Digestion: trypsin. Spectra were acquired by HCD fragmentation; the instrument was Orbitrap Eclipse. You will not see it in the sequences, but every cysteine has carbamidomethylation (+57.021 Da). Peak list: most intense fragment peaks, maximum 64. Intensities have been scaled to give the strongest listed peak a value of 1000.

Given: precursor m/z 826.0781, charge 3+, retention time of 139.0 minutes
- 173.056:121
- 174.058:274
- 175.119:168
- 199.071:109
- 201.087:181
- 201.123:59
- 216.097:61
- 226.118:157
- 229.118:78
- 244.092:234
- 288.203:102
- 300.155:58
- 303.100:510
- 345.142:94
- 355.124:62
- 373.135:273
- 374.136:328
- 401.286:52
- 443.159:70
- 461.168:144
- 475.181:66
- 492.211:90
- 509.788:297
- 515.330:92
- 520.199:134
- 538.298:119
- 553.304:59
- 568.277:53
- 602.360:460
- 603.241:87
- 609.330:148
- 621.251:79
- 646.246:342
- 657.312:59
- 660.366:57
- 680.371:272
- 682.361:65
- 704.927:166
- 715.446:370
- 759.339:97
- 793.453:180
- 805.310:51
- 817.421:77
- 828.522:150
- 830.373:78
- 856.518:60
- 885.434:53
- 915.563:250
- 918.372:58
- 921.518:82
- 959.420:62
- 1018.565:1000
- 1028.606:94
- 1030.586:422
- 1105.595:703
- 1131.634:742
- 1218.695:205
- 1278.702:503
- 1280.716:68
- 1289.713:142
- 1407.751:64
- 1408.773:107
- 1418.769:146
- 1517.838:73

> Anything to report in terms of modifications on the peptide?
Yep: acetylation on the N-terminus.

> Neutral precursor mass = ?
In daltons, 2475.212, from (m/z − 1.00728) × 3.

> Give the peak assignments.
* 175.119 = y1
* 288.203 = y2
* 538.298 = y4
* 609.330 = y5
* 680.371 = y6
* 793.453 = y7
* 921.518 = y8
* 1018.565 = y9
* 509.788 = y9++
* 1105.595 = y10
* 553.304 = y10++
* 1218.695 = y11
* 1289.713 = y12
* 1418.769 = y13
* 1517.838 = y14
* 174.058 = b1
* 303.100 = b2
* 374.136 = b3
* 461.168 = b4
* 646.246 = b6
* 759.339 = b7
* 830.373 = b8
* 959.420 = b9
* 443.159 = b4-H2O
* 201.087 = internal EA
* 201.123 = internal LS
* 216.097 = internal SQ
* 226.118 = internal PQ
* 229.118 = internal EV
* 300.155 = internal AEV

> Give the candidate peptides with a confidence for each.
[Acetyl]-MEASQGLAEVEALSPQLAASYLR
Estimated probability: 0.99
Alternatives: none in contention

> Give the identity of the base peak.
m/z 1018.565 is labelled y9, which refers to the last 9 residues (PQLAASYLR), charge 1+.

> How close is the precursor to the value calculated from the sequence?
We calculate m/z 826.0845, so the error is -7.7 ppm.

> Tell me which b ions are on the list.
b1, b2, b3, b4, b6, b7, b8 and b9.